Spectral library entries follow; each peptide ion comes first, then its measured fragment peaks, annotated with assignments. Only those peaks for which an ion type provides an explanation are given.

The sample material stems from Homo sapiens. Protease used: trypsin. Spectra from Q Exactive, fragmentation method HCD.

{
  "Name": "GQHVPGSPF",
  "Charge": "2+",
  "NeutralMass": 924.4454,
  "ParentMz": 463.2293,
  "mz": [70.066, 72.081, 84.045, 101.071, 110.071, 120.081, 155.081, 197.128, 209.139, 237.136, 242.114, 263.139, 305.136, 323.145, 394.220, 422.214, 635.328, 645.307, 663.318],
  "ab": [100, 77, 7, 4, 19, 22, 2, 4, 2, 7, 3, 50, 7, 32, 8, 23, 2, 5, 5],
  "ann": ["imm. P", "imm. V", "imm. Q-17", "imm. Q", "imm. H", "imm. F", "internal PG", "internal VP", "internal HV-28", "internal HV", "internal PGS", "y2", "b3-18", "b3", "a4", "b4", "a7", "b7-18", "b7"]
}
Conf.: 95%

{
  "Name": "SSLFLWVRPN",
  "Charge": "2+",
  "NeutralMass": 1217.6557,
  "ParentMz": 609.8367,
  "mz": [86.097, 87.056, 120.081, 147.077, 159.092, 173.129, 175.071, 201.123, 230.113, 233.165, 261.160, 270.145, 288.156, 369.187, 386.215, 485.284, 654.337, 671.362, 767.419, 784.447, 931.515],
  "ab": [100, 4, 71, 3, 6, 6, 4, 7, 8, 11, 9, 21, 9, 4, 5, 12, 6, 28, 4, 19, 11],
  "ann": ["imm. L/I", "imm. N", "imm. F", "a2", "imm. W", "internal SL-28", "b2", "internal SL", "y2", "internal LF-28", "internal LF", "b3-18", "b3", "y3-17", "y3", "y4", "y5-17", "y5", "y6-17", "y6", "y7"]
}
Conf.: 99%

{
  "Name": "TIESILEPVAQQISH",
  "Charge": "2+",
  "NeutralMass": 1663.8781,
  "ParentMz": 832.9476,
  "mz": [156.077, 187.144, 197.129, 215.139, 225.099, 243.109, 268.167, 312.155, 326.172, 328.162, 330.167, 344.182, 413.204, 431.215, 484.250, 524.286, 526.288, 612.310, 683.351, 879.471, 990.505, 1008.513, 1121.602],
  "ab": [17, 88, 19, 67, 9, 16, 9, 20, 10, 9, 11, 20, 47, 19, 11, 20, 21, 9, 22, 100, 15, 21, 32],
  "ann": ["y1", "a2", "b2-18", "b2", "y2-18", "y2", "internal PVA", "internal IES-18", "b3-18", "internal AQQ", "internal IES", "b3", "b4-18", "b4", "y4", "internal PVAQQ", "b5-18", "y5", "y6", "y8", "y9-18", "y9", "y10"]
}
Conf.: 99%

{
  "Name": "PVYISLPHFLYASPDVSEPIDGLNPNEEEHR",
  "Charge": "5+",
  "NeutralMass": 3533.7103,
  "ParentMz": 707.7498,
  "mz": [249.159, 263.139, 277.155, 286.139, 300.120, 312.183, 326.171, 360.192, 383.192, 455.705, 473.279, 496.280, 507.243, 527.793, 542.301, 570.257, 584.333, 610.321, 665.864, 666.363, 699.300, 744.898, 760.361, 813.341, 850.940, 893.370, 910.403, 1024.445, 1054.572, 1194.551, 1309.581, 1330.724, 1401.754, 1488.794, 1489.792],
  "ab": [11, 10, 8, 10, 15, 14, 25, 37, 17, 25, 11, 10, 16, 9, 9, 13, 17, 18, 9, 10, 13, 9, 60, 10, 11, 10, 100, 48, 9, 21, 30, 8, 9, 9, 11],
  "ann": ["internal YI-28", "internal VY", "internal YI", "internal IDG", "internal SPD", "y2", "internal PID", "b3", "internal PIDG", "y7^2", "b4", "internal PIDGL", "y13^3", "b9^2", "b5-18", "y4", "b10^2", "internal PIDGLN", "b11^2", "b11^2 13C", "y5", "b13^2", "y13^2", "y6", "b15^2", "y7-17", "y7", "y8", "b9", "y10", "y11", "b11", "b12", "b13", "b13 13C"]
}
Conf.: 99%